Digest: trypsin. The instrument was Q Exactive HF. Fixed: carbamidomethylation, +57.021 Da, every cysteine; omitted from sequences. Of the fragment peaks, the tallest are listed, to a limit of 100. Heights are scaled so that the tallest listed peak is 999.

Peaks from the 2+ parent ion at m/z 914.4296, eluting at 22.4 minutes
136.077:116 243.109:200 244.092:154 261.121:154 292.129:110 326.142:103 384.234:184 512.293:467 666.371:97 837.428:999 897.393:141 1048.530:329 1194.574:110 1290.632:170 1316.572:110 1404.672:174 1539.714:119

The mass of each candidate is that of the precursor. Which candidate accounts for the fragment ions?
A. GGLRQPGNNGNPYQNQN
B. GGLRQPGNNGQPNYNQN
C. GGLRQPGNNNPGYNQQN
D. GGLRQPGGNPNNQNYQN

D

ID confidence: near certain, 99%
Ion assignments: y2 = 261.121, y12 = 1316.572, b4 = 384.234, b5 = 512.293, b7 = 666.371, b9 = 837.428, b11 = 1048.530, b13 = 1290.632, b14 = 1404.672, y2-H2O = 243.109, y2-NH3 = 244.092, internal YQ = 292.129, Imm-Y = 136.077